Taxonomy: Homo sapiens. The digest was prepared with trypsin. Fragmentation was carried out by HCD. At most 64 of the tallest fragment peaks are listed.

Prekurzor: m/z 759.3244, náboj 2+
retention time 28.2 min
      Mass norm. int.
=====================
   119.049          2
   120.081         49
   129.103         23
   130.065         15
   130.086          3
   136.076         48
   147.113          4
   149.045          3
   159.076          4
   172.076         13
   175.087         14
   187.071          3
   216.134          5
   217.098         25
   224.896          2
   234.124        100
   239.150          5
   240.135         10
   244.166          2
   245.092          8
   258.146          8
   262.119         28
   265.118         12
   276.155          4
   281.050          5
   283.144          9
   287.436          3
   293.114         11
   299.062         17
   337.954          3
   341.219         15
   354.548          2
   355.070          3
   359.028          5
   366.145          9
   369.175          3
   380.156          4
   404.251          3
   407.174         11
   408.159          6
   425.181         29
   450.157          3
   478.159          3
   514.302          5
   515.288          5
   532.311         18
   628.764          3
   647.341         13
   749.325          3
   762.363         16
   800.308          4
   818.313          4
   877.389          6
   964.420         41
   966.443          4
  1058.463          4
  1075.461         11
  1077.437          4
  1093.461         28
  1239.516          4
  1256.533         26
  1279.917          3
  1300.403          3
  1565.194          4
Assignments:
147.11 y(1) +K
276.16 y(2) +E
404.25 y(3) +K
532.31 y(4) +Q
647.34 y(5) +D
762.36 y(6) +D
877.39 y(7) +D
964.42 y(8) +S
1093.46 y(9) +E
1256.53 y(10) +Y
628.76 y(10)^2+
262.12 b(2) +NF
425.18 b(3) +Y
129.10 y(1)-H2O
130.09 y(1)-NH3
258.15 y(2)-H2O
514.30 y(4)-H2O
515.29 y(4)-NH3
1075.46 y(9)-H2O
1239.52 y(10)-NH3
245.09 b(2)-NH3
407.17 b(3)-H2O
408.16 b(3)-NH3
234.12 a(2)
265.12 internal YE-CO
293.11 internal YE
120.08 immonium F
136.08 immonium Y
Best candidate: NFYESDDDQKEK [firm, 99%]
Modifications: none
Calculated mass: 1516.6318 Da
Precursor error: +1.6 ppm
Backbone bonds with an ion: 10 of 11
Protein: AP-3 complex subunit beta-1 (AP3B1, O00203)
Protein positions: 272-283
Organism: Homo sapiens
Order taken from the database: N1-F2